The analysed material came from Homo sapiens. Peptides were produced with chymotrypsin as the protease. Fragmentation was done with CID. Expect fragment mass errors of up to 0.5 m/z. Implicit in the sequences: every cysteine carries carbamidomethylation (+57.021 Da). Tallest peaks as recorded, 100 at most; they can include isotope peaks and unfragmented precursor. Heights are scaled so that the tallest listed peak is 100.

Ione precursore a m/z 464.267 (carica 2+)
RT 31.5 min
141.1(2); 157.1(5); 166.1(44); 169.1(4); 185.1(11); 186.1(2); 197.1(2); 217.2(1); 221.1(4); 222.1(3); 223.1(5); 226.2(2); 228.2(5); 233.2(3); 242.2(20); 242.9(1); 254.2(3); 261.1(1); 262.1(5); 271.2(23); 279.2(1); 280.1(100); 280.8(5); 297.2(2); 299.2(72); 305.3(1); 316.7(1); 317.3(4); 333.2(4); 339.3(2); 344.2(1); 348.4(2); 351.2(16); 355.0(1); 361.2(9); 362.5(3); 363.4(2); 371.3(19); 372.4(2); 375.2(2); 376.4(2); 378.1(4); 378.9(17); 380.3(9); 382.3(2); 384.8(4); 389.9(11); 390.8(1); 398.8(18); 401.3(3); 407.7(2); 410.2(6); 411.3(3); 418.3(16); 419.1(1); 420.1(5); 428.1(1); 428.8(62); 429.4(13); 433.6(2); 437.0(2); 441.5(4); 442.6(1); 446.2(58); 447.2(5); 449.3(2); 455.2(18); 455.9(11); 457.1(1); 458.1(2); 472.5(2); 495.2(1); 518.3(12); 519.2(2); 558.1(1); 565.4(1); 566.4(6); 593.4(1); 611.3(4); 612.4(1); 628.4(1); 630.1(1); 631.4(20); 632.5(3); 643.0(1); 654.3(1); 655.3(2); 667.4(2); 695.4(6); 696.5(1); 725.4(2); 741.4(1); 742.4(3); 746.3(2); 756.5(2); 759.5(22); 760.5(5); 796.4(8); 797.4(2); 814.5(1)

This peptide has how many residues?
It contains 8 residues.

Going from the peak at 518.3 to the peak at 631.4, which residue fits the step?
The observed gap, 113.1, agrees with the residue mass of leucine or isoleucine (L/I), 113.1.

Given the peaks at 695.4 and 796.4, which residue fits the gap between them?
The gap is 101.0, which matches threonine (T), residue mass 101.0.

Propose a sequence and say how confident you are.
APQLRETL
Assignment confidence: almost certain
Other candidates: none

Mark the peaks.
169.1 b(2)
233.2 y(2)
280.1 b(3)-NH3
297.2 b(3)
371.3 y(6)-H2O++
380.3 y(6)++
398.8 b(7)++
410.2 b(4)
428.8 y(7)++
455.2 p-H2O++
518.3 y(4)
519.2 y(4) isotope
566.4 b(5)
631.4 y(5)
632.5 y(5) isotope
695.4 b(6)
696.5 b(6) isotope
742.4 y(6)-NH3
759.5 y(6)
760.5 y(6) isotope
796.4 b(7)
797.4 b(7) isotope

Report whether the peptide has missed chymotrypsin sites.
Missed cleavage count: 1; located after L4.

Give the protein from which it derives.
Protein AMBP (AMBP, P02760), residues 154 to 161.